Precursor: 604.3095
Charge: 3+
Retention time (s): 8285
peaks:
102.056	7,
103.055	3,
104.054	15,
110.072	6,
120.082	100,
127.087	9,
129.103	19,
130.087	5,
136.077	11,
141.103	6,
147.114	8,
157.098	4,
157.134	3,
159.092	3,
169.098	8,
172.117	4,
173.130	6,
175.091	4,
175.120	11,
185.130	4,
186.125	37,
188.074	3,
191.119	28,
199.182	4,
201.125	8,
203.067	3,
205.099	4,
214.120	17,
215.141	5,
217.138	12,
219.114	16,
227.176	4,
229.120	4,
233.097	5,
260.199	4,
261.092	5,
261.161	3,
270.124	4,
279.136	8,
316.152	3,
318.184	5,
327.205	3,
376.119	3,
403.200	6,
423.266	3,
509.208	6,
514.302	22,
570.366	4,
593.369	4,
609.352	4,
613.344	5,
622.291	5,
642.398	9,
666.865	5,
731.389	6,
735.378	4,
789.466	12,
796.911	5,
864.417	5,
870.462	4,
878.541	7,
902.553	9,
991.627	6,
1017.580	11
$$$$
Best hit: FAMEDSLDLFKPLER
ID confidence: 0.99
PTMs: none
Elemental formula: C82H127N19O25S
Calculated monoisotopic mass: 1809.8971 Da
Error: +5.3 ppm
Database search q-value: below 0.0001
Source protein: Uncharacterized protein (CAALFM_CR07310WA, A0A1D8PTG3)
Organism: Candida albicans
Neutral mass: 1809.907 Da
Peak assignments: 102.056: Imm-E | 104.054: Imm-M | 120.082: Imm-F | 173.130: SL-CO internal | 175.120: y1 | 191.119: a2 | 201.125: SL internal | 203.067: DS internal | 219.114: b2 | 229.120: LD internal | 233.097: ME-CO internal | 261.092: ME internal | 261.161: LF internal | 316.152: DSL internal | 376.119: MED internal | 514.302: y4 | 609.352: y10++ | 642.398: y5 | 666.865: y11++ | 731.389: y12++ | 789.466: y6 | 796.911: y13++ | 902.553: y7 | 1017.580: y8
Another precursor seems to contribute: NVITAIGLYLK (2+), giving 147.114: y1 | 214.120: b2 | 260.199: y2 | 327.205: b3 | 423.266: y3 | 593.369: y5 | 878.541: y8 | 991.627: y9

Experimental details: Source organism: Candida albicans. The sample: material: isolated mitochondria; extract: FASP trypsin digest. The protease here was trypsin. The measurements used LTQ Orbitrap Elite as the mass spectrometer and HCD for fragmentation.